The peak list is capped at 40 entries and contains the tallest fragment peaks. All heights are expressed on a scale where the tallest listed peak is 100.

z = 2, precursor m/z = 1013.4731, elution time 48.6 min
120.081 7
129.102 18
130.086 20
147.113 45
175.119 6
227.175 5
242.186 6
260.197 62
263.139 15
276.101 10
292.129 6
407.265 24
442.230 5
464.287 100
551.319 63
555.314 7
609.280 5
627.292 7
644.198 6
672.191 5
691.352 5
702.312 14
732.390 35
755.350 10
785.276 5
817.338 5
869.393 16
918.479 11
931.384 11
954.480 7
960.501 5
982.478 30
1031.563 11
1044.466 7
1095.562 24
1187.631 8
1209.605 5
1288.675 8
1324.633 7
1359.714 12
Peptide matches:
* GAM[Oxidation]ITHQNIINDC[Trioxidation]SGFIK | very likely
Molecular formula: C84H136N24O30S2; Mass error: +1.0 ppm; Share of listed intensity explained: 82%; Bonds covered: 13 of 17; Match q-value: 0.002; Protein match: Long-chain-fatty-acid--CoA ligase 1 (Acsl1, P41216); Position in protein: 286-303; Organism: Mus musculus; Observed mass: 2024.932 Da; Order taken from the database: G1-M3, I4-H6
Explained peaks: 120.081 = Imm-F | 129.102 = y1-H2O | 130.086 = y1-NH3 | 147.113 = y1 | 227.175 = II internal | 242.186 = y2-H2O | 260.197 = y2 | 276.101 = b3 | 292.129 = SGF internal | 407.265 = y3 | 464.287 = y4 | 551.319 = y5 | 609.280 = b6-H2O | 627.292 = b6 | 691.352 = b7-CH4SO | 702.312 = y6 | 755.350 = b7 | 817.338 = y7 | 869.393 = b8 | 918.479 = b9-CH4SO | 931.384 = y8 | 954.480 = a9 | 982.478 = b9 | 1031.563 = b10-CH4SO | 1044.466 = y9 | 1095.562 = b10 | 1209.605 = b11 | 1324.633 = b12

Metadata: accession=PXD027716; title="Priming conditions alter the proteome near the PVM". Sample: Mus musculus. Recorded for this sample: strain: T. gondii ME49 expressing GFP and luciferase; material: bone marrow-derived dendritic cells; treatment: Toxoplasma gondii infection; time: 2 h post-infection. The proteins underwent trypsin digestion. The measurements used Q Exactive HF as the mass spectrometer and HCD for fragmentation.